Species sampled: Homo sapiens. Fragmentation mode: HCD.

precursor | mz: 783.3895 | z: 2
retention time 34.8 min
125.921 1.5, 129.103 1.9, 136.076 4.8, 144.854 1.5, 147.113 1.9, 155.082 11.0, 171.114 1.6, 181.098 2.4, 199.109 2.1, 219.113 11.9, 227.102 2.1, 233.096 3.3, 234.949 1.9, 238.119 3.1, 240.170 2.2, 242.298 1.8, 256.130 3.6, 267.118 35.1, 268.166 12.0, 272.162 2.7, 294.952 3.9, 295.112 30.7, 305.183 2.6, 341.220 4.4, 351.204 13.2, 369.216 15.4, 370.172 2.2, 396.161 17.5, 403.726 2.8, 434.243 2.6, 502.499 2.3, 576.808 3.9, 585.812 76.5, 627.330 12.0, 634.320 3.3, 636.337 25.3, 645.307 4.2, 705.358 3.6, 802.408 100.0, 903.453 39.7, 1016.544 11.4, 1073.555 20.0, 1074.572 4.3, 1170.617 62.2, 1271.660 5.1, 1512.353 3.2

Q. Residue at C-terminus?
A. K = lysine.

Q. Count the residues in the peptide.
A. Peptide length = 15 residues.

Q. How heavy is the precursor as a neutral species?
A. 1564.764 Da, where the mass equals 2 times (m/z − 1.00728).

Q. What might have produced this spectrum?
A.
- YMTPGLTPANSQASK (99%)

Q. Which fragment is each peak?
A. 129.103: y1-H2O | 136.076: imm Y | 147.113: y1 | 155.082: int PG | 171.114: int GL | 181.098: int TP-H2O | 199.109: int TP | 233.096: int MT | 238.119: int TPG-H2O | 256.130: int TPG | 267.118: a2 | 268.166: int PGL | 272.162: int GLT | 295.112: b2 | 305.183: y3 | 369.216: int TPGL | 370.172: int PANS | 396.161: b3 | 576.808: y12-H2O++ | 585.812: y12++ | 627.330: y13-H2O++ | 634.320: y6 | 636.337: y13++ | 645.307: b6-H2O | 705.358: y7 | 802.408: y8 | 903.453: y9 | 1016.544: y10 | 1073.555: y11 | 1170.617: y12 | 1271.660: y13

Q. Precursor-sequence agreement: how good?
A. The m/z should be 783.3850 in theory, so the error is +5.7 ppm.

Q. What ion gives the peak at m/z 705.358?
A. m/z 705.358 is identified as y7, representing the last 7 residues (ANSQASK), charge 1+.

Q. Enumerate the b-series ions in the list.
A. b2 and b3.